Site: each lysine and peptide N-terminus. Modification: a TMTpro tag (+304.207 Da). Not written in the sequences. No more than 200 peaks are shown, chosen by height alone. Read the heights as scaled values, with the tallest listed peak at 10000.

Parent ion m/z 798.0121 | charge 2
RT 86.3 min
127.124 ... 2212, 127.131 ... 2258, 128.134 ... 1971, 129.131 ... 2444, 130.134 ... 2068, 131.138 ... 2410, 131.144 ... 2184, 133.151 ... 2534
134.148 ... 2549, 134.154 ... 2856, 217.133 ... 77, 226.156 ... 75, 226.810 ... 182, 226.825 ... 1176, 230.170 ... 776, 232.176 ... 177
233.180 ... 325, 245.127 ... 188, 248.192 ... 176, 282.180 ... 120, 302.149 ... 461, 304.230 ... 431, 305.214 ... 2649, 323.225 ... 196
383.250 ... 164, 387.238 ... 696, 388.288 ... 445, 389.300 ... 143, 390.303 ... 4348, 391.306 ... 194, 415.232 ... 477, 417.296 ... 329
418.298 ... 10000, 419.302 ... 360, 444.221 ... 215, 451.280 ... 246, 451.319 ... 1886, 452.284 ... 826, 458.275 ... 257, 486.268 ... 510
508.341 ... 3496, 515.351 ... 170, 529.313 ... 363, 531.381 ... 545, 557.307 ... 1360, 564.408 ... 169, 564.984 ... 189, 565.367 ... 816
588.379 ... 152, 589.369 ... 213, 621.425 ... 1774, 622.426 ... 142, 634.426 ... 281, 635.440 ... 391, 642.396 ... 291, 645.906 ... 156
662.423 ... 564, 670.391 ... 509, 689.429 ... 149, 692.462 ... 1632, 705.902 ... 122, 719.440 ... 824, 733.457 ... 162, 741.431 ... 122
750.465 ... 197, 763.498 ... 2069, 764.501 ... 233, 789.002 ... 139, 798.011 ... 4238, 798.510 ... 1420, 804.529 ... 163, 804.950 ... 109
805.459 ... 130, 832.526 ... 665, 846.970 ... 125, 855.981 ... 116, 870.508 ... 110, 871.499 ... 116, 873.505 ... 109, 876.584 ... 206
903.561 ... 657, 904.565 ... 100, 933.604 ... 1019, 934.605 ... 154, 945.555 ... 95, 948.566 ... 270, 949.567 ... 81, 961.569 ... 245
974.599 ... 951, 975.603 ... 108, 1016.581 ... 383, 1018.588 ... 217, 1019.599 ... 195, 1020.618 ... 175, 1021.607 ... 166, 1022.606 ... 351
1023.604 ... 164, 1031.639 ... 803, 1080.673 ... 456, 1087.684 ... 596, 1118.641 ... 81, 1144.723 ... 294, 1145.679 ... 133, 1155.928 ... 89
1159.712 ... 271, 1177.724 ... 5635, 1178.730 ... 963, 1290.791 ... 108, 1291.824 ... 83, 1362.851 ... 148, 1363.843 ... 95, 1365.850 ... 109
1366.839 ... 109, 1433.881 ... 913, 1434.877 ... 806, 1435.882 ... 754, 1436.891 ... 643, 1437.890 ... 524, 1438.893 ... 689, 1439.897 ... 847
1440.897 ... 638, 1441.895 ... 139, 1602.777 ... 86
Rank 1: IPFGIAAIGK (99%)
Molecular formula: C64[13C]14H129N13[15N]4O17; Precursor mass error: -0.4 ppm; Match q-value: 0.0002; Protein match: Glycine--tRNA ligase (glyQS, Q6MNT9); Position in protein: 171-180; Protein's organism: Bdellovibrio bacteriovorus; Residues the ladder does not order: none
Fragment annotation: 451.319 is y1, 508.341 is y2, 621.425 is y3, 692.462 is y4, 763.498 is y5, 876.584 is y6, 933.604 is y7, 1080.673 is y8, 1177.724 is y9, 589.369 is y9²⁺, 418.298 is b1, 515.351 is b2, 662.423 is b3, 719.440 is b4, 832.526 is b5, 903.561 is b6, 974.599 is b7, 1087.684 is b8, 390.303 is a1, 634.426 is a3, 804.529 is a5, 789.002 is parent-H2O²⁺, 798.011 is parent²⁺, 217.133 is PF-CO internal, 245.127 is PF internal, 302.149 is PFG internal, 415.232 is PFGI internal, 486.268 is PFGIA internal, 557.307 is PFGIAA internal, 305.214 is whole tag, 127.124 is tag reporter, 127.131 is tag reporter, 128.134 is tag reporter, 129.131 is tag reporter, 130.134 is tag reporter, 131.138 is tag reporter, 131.144 is tag reporter, 133.151 is tag reporter, 134.148 is tag reporter, 134.154 is tag reporter, 391.306 is a1 iso1, 419.302 is b1 iso1, 622.426 is y3 iso1, 764.501 is y5 iso1, 798.510 is parent²⁺ iso1, 904.565 is b6 iso1, 934.605 is y7 iso1, 975.603 is b7 iso1, 1178.730 is y9 iso1

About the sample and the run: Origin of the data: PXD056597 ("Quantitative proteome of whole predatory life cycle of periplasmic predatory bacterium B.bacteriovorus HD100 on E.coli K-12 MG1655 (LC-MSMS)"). The biological material was derived from Bdellovibrio bacteriovorus HD100. The sample: strain: HD100 and K-12 MG1655; material: cell pellet; genotype: wild type; medium: Ca/HEPES buffer. Proteins were cut into peptides with trypsin. MS/MS acquired on Orbitrap Fusion Lumos.